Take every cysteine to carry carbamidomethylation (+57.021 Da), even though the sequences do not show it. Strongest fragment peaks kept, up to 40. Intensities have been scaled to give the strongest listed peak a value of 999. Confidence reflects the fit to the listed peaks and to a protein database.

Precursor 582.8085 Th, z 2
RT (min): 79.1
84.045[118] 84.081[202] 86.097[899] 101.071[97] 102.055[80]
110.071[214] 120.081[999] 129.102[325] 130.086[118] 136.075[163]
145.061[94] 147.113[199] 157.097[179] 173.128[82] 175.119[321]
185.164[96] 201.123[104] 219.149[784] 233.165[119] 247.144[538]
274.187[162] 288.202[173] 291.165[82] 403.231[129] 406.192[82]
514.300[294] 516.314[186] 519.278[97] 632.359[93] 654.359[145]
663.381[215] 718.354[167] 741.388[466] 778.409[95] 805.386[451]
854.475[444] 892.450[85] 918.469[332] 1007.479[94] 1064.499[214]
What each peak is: imm. E-H2O 84.045; imm. L/I 86.097; imm. E 102.055; imm. F 120.081; int SG 145.061; int LS-CO 173.128; y1 175.119; int LS 201.123; a2 219.149; b2 247.144; y2 288.202; y4 514.300; y6-CH4SO 654.359; y6 718.354; y7-CH4SO 741.388; y7 805.386; y8-CH4SO 854.475; y8 918.469
First choice: VFLSGM(+15.99)PELR
Estimated probability: 99%
Modified residues: oxidation on M6
Formula: C52H85N13O15S
Precursor error: +1.3 ppm
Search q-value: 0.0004
Order not fixed by the main ion series: V1-F2, G5-M6, P7-E8

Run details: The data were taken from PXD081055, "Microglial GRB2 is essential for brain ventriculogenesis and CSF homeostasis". Material from Mus musculus was analysed. Experimental condition: material: whole brain; genotype: wild type (Grb2 fl/fl control). The sample was digested using trypsin. Tandem mass spectra were obtained on Q Exactive Plus by means of HCD fragmentation.